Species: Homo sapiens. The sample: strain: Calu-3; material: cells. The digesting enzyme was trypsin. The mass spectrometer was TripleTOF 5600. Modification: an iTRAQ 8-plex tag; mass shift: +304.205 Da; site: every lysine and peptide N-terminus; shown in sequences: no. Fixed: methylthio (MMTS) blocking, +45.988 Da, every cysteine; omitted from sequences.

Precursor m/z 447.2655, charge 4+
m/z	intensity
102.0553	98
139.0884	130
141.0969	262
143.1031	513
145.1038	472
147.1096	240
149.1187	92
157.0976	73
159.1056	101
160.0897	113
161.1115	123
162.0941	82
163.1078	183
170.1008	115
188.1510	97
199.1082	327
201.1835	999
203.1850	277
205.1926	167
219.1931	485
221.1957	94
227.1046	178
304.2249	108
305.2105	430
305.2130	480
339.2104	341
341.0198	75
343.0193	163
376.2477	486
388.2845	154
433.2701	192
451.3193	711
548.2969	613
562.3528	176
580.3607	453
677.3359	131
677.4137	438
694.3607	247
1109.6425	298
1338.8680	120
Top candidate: AGDEKPEK
How sure: secure, 99%
Also possible: none close
Modifications: only the fixed ones
Molecular formula: C57[13C]21H132N19[15N]3O24
Theoretical neutral mass: 1785.0400 Da
Precursor mass error: -4.0 ppm
Explained intensity: 41%
Bond coverage: 7 of 7
Protein's organism: Homo sapiens
Measured neutral mass: 1785.033 Da
Residues whose order the peaks leave open: none
Fragment matches: 451.3193 -> y1, 580.3607 -> y2, 677.4137 -> y3, 339.2104 -> y3^2, 376.2477 -> b1, 433.2701 -> b2, 548.2969 -> b3, 677.3359 -> b4, 1109.6425 -> b5, 562.3528 -> y2-H2O, 102.0553 -> E immonium, 305.2130 -> whole tag